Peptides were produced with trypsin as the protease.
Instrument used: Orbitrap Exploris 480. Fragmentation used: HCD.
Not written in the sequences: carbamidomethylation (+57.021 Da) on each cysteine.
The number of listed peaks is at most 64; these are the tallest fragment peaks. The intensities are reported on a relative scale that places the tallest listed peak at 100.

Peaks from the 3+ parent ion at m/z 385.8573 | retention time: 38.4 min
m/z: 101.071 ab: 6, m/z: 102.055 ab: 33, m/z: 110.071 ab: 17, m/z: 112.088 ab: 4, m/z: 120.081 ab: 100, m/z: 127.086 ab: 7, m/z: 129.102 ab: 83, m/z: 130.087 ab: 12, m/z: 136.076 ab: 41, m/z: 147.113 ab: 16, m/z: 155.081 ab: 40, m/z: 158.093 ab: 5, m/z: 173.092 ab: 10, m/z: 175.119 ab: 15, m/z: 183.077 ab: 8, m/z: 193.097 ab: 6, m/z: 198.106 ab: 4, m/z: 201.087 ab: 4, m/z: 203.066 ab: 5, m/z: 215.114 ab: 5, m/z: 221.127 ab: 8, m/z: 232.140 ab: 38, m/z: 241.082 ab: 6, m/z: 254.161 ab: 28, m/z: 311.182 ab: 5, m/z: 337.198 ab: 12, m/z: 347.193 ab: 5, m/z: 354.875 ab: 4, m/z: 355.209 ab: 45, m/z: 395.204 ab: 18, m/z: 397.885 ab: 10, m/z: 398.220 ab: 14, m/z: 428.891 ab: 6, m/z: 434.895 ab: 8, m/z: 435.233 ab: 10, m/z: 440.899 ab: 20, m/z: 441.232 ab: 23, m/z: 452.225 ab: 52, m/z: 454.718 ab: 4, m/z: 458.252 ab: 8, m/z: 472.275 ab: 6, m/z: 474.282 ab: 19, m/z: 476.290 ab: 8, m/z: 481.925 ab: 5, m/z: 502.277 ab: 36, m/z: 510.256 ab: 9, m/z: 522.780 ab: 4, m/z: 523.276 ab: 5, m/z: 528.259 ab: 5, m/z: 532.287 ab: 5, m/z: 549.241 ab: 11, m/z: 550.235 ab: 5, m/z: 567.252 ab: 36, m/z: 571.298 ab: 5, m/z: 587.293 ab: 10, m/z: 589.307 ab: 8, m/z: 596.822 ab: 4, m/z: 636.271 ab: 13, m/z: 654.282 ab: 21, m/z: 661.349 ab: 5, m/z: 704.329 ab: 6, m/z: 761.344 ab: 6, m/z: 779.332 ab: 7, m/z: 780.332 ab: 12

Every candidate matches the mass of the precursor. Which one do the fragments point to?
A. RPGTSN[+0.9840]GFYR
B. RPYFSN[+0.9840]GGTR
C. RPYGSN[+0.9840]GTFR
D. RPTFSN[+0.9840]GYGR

Answer: D

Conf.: secure, 99%
Peak annotations:
120.081: F immonium
452.225: y4
355.209: b3
136.076: Y immonium
232.140: y2
567.252: y5
502.277: b4
254.161: b2
654.282: y6
474.282: a4
395.204: y3
175.119: y1
636.271: y6-H2O
337.198: b3-H2O
589.307: b5
704.329: b6
215.114: y2-NH3
203.066: int(SN[+0.9840])
158.093: y1-NH3
571.298: b5-H2O
112.088: R-NH3 immonium
198.106: y3²⁺